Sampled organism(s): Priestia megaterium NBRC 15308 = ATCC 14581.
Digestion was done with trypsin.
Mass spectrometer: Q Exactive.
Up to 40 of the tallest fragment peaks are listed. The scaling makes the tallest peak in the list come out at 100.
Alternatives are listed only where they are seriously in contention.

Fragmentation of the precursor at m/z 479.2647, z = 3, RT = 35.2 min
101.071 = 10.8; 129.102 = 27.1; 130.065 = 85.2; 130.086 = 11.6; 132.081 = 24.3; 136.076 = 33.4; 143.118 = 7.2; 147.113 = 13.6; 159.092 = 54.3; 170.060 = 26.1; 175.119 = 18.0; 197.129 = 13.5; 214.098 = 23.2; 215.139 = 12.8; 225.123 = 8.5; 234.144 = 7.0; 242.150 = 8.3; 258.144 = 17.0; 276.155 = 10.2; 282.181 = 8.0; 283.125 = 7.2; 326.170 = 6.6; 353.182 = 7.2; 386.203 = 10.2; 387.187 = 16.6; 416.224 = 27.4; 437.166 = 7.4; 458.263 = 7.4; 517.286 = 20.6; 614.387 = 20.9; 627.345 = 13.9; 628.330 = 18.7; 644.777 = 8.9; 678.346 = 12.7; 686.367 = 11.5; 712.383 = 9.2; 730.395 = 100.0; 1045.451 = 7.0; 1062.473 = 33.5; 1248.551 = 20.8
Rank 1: KISEYGLQLQEK
How sure: 0.45
Other contenders: KLSEYGLQLQEK [0.45]
These differ only by I and L, which have the same mass.
Fragment ions for the leading candidate: {"136.076": "immonium Y", "129.102": "y1-18", "628.330": "y5-17", "258.144": "y2-18", "387.187": "y3-17", "627.345": "y5-18", "147.113": "y1", "678.346": "b6", "130.086": "y1-17", "101.071": "immonium Q", "386.203": "y3-18", "276.155": "y2", "437.166": "internal SEYG", "458.263": "b4"}
Likely interfering peptide: WWCNDGRTPGSR [z=3] - y1 175.119, y4 416.224, y7 730.395, y10 1062.473, y11 1248.551